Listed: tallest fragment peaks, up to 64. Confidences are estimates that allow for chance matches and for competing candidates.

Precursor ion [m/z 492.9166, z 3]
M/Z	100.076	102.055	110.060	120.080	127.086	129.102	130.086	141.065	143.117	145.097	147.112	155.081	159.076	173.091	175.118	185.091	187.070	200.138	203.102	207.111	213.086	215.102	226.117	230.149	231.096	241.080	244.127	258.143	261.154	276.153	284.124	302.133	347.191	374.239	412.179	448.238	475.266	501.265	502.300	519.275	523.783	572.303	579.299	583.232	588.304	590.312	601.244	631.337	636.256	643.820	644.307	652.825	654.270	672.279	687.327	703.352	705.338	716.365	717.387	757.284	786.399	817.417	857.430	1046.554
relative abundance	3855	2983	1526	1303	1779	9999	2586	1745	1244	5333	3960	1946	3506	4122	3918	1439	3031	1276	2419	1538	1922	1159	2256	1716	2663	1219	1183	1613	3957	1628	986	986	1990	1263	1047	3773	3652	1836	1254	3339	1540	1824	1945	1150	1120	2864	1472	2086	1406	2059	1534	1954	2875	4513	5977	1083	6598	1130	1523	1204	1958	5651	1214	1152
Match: ATEETKWEQINK (confidence 99%)
Mass error: +1.6 ppm
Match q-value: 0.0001
Identified fragments: 147.112 [y1], 261.154 [y2], 374.239 [y3], 502.300 [y4], 631.337 [y5], 817.417 [y6], 1046.554 [y8], 523.783 [y8 2+], 588.304 [y9 2+], 652.825 [y10 2+], 703.352 [y11 2+], 173.091 [b2], 302.133 [b3], 129.102 [y1-H2O], 130.086 [y1-NH3], 244.127 [y2-NH3], 579.299 [y9-H2O 2+], 643.820 [y10-H2O 2+], 644.307 [y10-NH3 2+], 155.081 [b2-H2O], 284.124 [b3-H2O], 145.097 [a2], 102.055 [imm. E]

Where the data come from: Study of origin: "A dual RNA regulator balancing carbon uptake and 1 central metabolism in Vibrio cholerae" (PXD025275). Biological source: Vibrio cholerae O1 biovar El Tor str. N16961. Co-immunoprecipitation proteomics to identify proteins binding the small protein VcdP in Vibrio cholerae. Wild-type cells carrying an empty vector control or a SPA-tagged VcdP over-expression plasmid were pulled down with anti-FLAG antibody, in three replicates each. Sample conditions: material: cell lysate immunoprecipitate; genotype: wild type with SPA-tagged vcdP over-expression plasmid; treatment: anti-FLAG pull-down; medium: LB; time: mid-log phase. The proteins had been digested by trypsin. Setup: Q Exactive Plus, HCD.